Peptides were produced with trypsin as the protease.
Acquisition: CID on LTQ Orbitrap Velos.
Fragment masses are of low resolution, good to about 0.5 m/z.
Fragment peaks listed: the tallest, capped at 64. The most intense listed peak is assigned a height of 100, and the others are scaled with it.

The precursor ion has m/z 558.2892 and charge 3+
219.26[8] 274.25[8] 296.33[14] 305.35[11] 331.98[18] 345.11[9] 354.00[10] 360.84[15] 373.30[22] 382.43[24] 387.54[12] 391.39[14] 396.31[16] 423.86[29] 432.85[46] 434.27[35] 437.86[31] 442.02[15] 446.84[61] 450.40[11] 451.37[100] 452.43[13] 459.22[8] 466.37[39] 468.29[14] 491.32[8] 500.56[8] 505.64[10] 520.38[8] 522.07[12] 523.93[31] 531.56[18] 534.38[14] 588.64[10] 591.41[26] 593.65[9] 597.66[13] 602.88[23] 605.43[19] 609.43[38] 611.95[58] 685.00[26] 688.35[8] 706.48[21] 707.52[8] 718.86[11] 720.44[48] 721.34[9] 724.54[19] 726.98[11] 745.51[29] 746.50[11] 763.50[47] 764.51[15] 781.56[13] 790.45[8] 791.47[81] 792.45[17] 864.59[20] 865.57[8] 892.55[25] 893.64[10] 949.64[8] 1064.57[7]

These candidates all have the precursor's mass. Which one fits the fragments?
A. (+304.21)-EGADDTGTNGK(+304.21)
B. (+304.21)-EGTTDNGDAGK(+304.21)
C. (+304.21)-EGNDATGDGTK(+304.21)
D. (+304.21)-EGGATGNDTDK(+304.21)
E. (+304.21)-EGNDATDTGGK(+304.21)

Selected: C, (+304.21)-EGNDATGDGTK(+304.21). b and y ions with a match: 6 for A, 6 for B, 17 for C, 6 for D and 12 for E.

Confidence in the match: confident, 99%
Fragment assignments: {"451.37": "y1", "609.43": "y3", "305.35": "y3(2+)", "724.54": "y4", "781.56": "y5", "391.39": "y5(2+)", "442.02": "y6(2+)", "434.27": "b1", "491.32": "b2", "605.43": "b3", "720.44": "b4", "791.47": "b5", "396.31": "b5(2+)", "892.55": "b6", "446.84": "b6(2+)", "949.64": "b7", "1064.57": "b8", "611.95": "b10(2+)", "591.41": "y3-H2O", "706.48": "y4-H2O", "432.85": "y6-H2O(2+)", "437.86": "b6-H2O(2+)", "466.37": "b7-H2O(2+)", "523.93": "b8-H2O(2+)", "602.88": "b10-H2O(2+)", "452.43": "y1 isotope", "721.34": "b4 isotope", "792.45": "b5 isotope", "893.64": "b6 isotope"}